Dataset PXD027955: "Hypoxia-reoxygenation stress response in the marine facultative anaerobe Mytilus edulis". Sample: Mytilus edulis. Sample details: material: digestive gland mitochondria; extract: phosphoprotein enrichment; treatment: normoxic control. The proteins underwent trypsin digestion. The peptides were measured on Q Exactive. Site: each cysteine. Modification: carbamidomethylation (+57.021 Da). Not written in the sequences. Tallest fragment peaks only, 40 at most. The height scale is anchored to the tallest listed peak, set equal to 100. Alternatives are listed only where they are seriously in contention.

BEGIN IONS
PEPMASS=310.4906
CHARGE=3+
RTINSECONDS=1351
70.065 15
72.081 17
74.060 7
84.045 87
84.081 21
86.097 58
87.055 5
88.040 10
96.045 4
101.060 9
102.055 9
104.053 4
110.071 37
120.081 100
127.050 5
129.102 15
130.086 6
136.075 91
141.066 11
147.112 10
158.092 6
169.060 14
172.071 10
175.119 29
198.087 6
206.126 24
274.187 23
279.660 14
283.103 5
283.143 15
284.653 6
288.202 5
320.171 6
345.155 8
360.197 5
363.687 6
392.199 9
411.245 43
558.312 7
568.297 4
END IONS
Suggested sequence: EGNAFHVR - almost certain
Formula: C40H60N14O12 | Calculated mass: 928.4515 Da | Protein match: ILK (MEDL_63016, A0A8S3V1Y2)
Fragment matches: 175.12 y1, 274.19 y2, 411.25 y3, 206.13 y3^2+, 558.31 y4, 279.66 y4^2+, 158.09 y1-NH3, 363.69 y6-NH3^2+, 392.20 y7-NH3^2+, 169.06 b2-H2O, 283.10 b3-H2O, 102.06 a1, 172.07 internal GN, 72.08 imm(V), 84.05 imm(E-H2O), 87.06 imm(N), 110.07 imm(H), 120.08 imm(F)